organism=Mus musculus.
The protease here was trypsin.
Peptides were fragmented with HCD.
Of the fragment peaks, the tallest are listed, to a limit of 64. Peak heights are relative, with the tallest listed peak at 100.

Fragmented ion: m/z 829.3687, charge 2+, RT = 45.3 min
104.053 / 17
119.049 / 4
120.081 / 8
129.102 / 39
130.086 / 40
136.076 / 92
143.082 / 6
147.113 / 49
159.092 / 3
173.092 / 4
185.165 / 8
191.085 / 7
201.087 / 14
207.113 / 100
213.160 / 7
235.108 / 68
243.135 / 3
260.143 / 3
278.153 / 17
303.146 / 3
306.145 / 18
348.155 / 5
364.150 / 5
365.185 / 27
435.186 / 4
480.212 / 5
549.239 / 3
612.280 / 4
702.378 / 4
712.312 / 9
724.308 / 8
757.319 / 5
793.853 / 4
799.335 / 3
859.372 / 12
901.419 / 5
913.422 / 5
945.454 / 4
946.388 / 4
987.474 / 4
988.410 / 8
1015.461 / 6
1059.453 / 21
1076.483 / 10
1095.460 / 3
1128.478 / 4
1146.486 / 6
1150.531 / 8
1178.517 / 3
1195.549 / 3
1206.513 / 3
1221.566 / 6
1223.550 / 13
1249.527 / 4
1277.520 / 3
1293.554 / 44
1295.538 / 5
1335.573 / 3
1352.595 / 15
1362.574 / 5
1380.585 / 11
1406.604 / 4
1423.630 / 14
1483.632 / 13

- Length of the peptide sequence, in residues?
  A total of 13 residues.

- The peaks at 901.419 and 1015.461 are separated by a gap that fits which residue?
  That is a gap of 114.042, so it matches asparagine (N) (residue mass 114.043).

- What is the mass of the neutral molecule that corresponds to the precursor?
  M = (m/z − 1.00728) × 2 = 1656.723 Da.

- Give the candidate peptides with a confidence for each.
  AYAEFYRNYDSMK, probability 99%

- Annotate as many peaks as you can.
  M immonium 104.053 | F immonium 120.081 | y1-H2O+ 129.102 | y1-NH3+ 130.086 | Y immonium 136.076 | y1+ 147.113 | int AE-CO 173.092 | int AE 201.087 | a2+ 207.113 | b2+ 235.108 | y2-H2O+ 260.143 | y2+ 278.153 | b3+ 306.145 | y3-NH3+ 348.155 | int YAE 364.150 | y3+ 365.185 | b4+ 435.186 | y4+ 480.212 | int RNYD 549.239 | y9++ 612.280 | y11++ 712.312 | y6+ 757.319 | y12++ 793.853 | b7+ 901.419 | y7+ 913.422 | a8+ 987.474 | b8+ 1015.461 | y8-NH3+ 1059.453 | y8+ 1076.483 | a9+ 1150.531 | b9+ 1178.517 | y9+ 1223.550 | b10+ 1293.554 | y10-NH3+ 1335.573 | y10+ 1352.595 | b11-H2O+ 1362.574 | b11+ 1380.585 | y11-NH3+ 1406.604 | y11+ 1423.630